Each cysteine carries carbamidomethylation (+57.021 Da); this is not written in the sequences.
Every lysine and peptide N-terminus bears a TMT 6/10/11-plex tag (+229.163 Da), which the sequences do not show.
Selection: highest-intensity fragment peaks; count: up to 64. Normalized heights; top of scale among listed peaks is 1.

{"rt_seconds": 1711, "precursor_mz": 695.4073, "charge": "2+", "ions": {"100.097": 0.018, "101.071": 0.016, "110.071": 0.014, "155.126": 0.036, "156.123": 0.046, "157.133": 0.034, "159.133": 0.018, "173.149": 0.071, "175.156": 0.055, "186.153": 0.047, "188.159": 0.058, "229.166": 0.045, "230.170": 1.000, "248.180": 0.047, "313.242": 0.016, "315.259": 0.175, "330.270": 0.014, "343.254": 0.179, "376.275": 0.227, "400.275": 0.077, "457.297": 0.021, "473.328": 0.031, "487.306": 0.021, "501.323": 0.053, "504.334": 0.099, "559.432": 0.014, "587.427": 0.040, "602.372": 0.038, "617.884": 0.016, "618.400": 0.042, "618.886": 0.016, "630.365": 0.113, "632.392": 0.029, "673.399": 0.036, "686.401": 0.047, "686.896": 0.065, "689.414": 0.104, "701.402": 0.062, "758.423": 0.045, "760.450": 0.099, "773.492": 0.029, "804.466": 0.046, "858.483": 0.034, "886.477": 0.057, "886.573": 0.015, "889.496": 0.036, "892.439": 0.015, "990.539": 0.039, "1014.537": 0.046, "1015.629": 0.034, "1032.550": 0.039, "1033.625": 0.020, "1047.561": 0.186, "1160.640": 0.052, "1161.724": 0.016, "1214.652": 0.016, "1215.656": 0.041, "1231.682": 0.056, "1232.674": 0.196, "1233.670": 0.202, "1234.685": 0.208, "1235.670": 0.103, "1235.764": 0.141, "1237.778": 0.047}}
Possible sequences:
- IGTEAGQQK (prob. 99%)
Mods: only the fixed ones
Calculated mass: 1388.8029 Da
Cleavages seen: 8 of 8
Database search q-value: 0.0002
Protein match: Filamin A (flna, I3KN85)
Location: 571-579
Organism: Oreochromis niloticus
Order not shown by the fragments: none
Fragment ions:
101.071: imm Q
230.170: whole tag
315.259: a1
343.254: b1
376.275: y1
400.275: b2
473.328: a3
487.306: y2-NH3
501.323: b3
504.334: y2
602.372: a4
630.365: b4
632.392: y3
686.401: p-H2O^2
686.896: p-NH3^2
689.414: y4
701.402: b5
758.423: b6
760.450: y5
858.483: a7
886.477: b7
889.496: y6
990.539: y7
1014.537: b8
1047.561: y8

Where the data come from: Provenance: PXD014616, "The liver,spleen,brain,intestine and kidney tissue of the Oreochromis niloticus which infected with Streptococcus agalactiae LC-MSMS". Taxon: Oreochromis niloticus niloticus. Experimental condition: fraction: 10. Protein digestion was performed with trypsin. Spectra from Q Exactive, fragmentation method HCD.